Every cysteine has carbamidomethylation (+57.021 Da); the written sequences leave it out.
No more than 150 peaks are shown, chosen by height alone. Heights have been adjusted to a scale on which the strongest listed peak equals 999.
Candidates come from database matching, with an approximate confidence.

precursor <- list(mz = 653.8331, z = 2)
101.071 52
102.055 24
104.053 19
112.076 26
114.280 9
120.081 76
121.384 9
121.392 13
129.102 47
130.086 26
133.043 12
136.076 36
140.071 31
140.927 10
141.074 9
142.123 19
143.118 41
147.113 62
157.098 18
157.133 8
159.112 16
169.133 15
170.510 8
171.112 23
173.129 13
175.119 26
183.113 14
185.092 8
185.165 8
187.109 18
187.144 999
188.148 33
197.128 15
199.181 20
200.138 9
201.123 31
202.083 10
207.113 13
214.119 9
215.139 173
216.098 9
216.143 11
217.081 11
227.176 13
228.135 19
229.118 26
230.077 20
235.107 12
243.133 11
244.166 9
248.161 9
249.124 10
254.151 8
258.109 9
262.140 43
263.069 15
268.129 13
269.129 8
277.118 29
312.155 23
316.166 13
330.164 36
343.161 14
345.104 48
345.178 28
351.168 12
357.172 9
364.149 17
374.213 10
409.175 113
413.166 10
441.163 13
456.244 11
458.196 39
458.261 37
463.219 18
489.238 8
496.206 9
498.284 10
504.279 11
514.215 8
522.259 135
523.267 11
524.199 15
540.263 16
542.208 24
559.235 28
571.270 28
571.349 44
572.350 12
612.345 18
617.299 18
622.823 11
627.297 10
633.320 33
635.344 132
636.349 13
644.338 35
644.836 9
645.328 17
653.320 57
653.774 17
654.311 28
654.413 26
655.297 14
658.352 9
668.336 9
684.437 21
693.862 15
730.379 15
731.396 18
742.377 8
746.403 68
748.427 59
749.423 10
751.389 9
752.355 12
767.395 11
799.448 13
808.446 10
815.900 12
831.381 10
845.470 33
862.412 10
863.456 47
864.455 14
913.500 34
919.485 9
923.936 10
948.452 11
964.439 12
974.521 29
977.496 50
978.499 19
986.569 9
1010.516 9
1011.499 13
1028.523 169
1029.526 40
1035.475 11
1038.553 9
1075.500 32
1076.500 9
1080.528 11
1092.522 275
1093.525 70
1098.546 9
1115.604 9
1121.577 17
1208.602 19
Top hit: TIDNDILLM(+15.99)DK, 0.99
Mods: oxidation on M9; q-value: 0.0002; Protein: ATP-dependent 6-phosphofructokinase (PFK, A0A176VE92); Protein positions: 320-330; Measured neutral mass: 1305.652 Da; Stretches of unproven order: T1-I2
Annotated peaks:
104.05	imm M
129.10	y1-H2O
130.09	y1-NH3
147.11	y1
187.14	a2
188.15	a2 isotope
197.13	b2-H2O
199.18	internal IL-CO
201.12	internal ID-CO
202.08	internal DN-CO
215.14	b2
216.14	b2 isotope
227.18	internal IL
229.12	internal ID
230.08	internal DN
262.14	y2
263.07	internal M(+15.99)D
312.16	b3-H2O
330.16	b3
343.16	internal IDN
345.10	internal DND
345.18	y3-CH4SO
374.21	internal LLM(+15.99)
409.18	y3
456.24	internal NDIL
458.26	y4-CH4SO
489.24	internal LLM(+15.99)D
522.26	y4
523.27	y4 isotope
542.21	b5-NH3
559.24	b5
635.34	y5
636.35	y5 isotope
731.40	y6-NH3
748.43	y6
767.40	b7-H2O
863.46	y7
864.46	y7 isotope
913.50	y8-CH4SO
977.50	y8
978.50	y8 isotope
1028.52	y9-CH4SO
1029.53	y9-CH4SO isotope
1075.50	y9-NH3
1076.50	y9-NH3 isotope
1092.52	y9
1093.53	y9 isotope

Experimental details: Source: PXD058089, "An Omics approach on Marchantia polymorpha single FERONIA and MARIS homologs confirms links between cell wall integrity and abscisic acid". The sample under study is from Marchantia polymorpha. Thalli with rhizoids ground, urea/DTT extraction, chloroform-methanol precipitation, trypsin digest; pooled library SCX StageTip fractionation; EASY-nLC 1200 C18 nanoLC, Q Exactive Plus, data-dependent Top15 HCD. The protease here was trypsin. Note that the data were acquired on Q Exactive Plus with HCD fragmentation.